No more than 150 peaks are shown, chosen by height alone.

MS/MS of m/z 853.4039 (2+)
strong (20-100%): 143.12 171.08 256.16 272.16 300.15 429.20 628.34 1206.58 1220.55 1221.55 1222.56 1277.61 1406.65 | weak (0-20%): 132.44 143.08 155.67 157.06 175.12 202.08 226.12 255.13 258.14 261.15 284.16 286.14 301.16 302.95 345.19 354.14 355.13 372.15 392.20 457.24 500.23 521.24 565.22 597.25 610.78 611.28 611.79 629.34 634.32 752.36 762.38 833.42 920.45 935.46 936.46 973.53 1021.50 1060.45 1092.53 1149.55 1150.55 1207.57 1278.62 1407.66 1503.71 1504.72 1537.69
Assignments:
y2 +NK	261.15
y3 +M	392.20
y4 +E	521.24
y5 +I	634.32
y6 +Q	762.38
y7 +A	833.42
y8 +S	920.45
y9 +T	1021.50
y10 +A	1092.53
y11 +G	1149.55
y12 +G	1206.58
y13 +A	1277.61
y14 +E	1406.65
b2 +(+57.02)-LE	300.15
b3 +E	429.20
b4 +A	500.23
a1	143.12
a2	272.16
b2 isotope	301.16
y11 isotope	1150.55
y12 isotope	1207.57
y13 isotope	1278.62
y14 isotope	1407.66
Best match: (+57.02)-LEEAGGATSAQIEMNK (confidence 0.45); else LE(+57.02)EAGGATSAQIEMNK (confidence 0.20)
Observed mass: 1704.793 Da

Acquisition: Sample source (organism): Mus musculus. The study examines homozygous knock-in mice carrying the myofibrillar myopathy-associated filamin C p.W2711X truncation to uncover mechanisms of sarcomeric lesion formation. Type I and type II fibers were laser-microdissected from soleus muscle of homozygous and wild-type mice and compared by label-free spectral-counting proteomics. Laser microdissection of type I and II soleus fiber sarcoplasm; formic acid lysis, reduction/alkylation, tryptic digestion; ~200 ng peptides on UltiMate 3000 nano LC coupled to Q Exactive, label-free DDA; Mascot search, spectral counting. Recorded for this sample: material: soleus muscle fiber sarcoplasm, laser-microdissected; extract: tryptic digest. The proteins underwent trypsin digestion. Acquisition instrument: Q Exactive.